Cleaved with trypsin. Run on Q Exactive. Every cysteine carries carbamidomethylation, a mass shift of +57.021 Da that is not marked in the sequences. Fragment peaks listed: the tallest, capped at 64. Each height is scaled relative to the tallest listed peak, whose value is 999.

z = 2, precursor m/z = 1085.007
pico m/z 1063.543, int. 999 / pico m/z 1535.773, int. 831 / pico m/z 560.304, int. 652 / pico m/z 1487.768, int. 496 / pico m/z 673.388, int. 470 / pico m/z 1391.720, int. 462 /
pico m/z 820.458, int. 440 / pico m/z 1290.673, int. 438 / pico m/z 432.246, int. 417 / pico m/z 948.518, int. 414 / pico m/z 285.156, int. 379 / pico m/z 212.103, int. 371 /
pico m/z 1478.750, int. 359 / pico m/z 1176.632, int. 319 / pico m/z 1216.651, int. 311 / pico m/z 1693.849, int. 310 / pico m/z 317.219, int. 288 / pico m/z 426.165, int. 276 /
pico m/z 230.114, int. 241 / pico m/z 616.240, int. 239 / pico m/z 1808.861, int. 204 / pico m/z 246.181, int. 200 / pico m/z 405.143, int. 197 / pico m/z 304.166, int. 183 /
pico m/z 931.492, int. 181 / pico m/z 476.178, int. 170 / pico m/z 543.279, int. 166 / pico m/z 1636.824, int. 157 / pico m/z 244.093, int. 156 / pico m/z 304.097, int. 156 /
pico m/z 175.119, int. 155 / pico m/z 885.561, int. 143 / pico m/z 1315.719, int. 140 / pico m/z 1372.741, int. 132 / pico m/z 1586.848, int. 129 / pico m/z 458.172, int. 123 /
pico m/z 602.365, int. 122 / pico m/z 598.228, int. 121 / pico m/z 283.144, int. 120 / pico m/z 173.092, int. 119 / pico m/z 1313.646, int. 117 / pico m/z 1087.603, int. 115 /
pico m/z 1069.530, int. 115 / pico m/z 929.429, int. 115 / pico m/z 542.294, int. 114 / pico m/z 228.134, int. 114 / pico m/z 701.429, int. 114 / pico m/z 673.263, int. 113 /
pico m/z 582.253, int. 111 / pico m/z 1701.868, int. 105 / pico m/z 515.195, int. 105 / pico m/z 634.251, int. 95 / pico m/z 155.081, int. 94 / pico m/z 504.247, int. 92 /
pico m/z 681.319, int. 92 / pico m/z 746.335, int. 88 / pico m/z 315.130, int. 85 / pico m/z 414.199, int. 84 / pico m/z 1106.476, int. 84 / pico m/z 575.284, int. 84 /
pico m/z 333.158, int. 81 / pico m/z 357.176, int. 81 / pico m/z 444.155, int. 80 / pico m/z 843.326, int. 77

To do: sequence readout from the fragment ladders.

Neutral precursor mass: 2167.999 Da, from m/z 1085.007 at charge 2+.

The y ions, taken from the C-terminus, build up from water plus a proton (19.018):
y2 246.181: +227.163 = possibly K + V
y3 317.219: +71.038 = A
y4 432.246: +115.027 = D
y5 560.304: +128.058 = Q
y6 673.388: +113.084 = L/I
y7 820.458: +147.070 = F
y8 948.518: +128.060 = Q
y9 1063.543: +115.025 = D
y10 1176.632: +113.089 = L/I
y11 1290.673: +114.041 = N
y12 1391.720: +101.047 = T
y13 1478.750: +87.030 = S
y14 1535.773: +57.023 = G
y15 1636.824: +101.051 = T
y16 1693.849: +57.025 = G
y17 1808.861: +115.012 = D
Mass difference, last y ion to MH+: 360.15 = unidentified residues

b series | from N-terminus | start H+ (1.007):
b2 173.092: +172.085 = possibly A + T
b3 230.114: +57.022 = G
b5 476.178: +246.064 = possibly D + M
b7 634.251: +158.073 = possibly A + S, or G + T
b? 1106.476: +472.225 = unidentified residues

b 230.114 plus y 1808.861 differs from the neutral mass plus two protons by 131.04 = M

These steps get as far as <172.085>GMDGTGSTNLDQFLQDA<227.163>, leaving the gaps open. Leu and Ile weigh the same, so both are written L.

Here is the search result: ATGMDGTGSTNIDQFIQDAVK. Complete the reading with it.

Gap 172.085 -> AT (172.085)
Gap 227.163 -> VK (227.163)
Its calculated mass is 2168.006 Da, and the precursor gives 2167.999.

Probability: 0.99
Assignments: 155.081 (b2-H2O), 173.092 (b2), 212.103 (b3-H2O), 228.134 (int(NI)), 230.114 (b3), 244.093 (int(DQ)), 246.181 (y2), 304.097 (int(GMD)), 315.130 (int(QDA)), 317.219 (y3), 357.176 (int(IDQ)), 405.143 (int(TGMD)), 414.199 (int(QDAV)), 432.246 (y4), 458.172 (b5-H2O), 476.178 (b5), 504.247 (int(IDQF)), 515.195 (b6-H2O), 542.294 (y5-H2O), 543.279 (y5-NH3), 560.304 (y5), 616.240 (b7-H2O), 634.251 (b7), 673.263 (b8-H2O), 673.388 (y6), 820.458 (y7), 931.492 (y8-NH3), 948.518 (y8), 1063.543 (y9), 1106.476 (b12), 1176.632 (y10), 1290.673 (y11), 1391.720 (y12), 1478.750 (y13), 1535.773 (y14), 1636.824 (y15), 1693.849 (y16), 1808.861 (y17)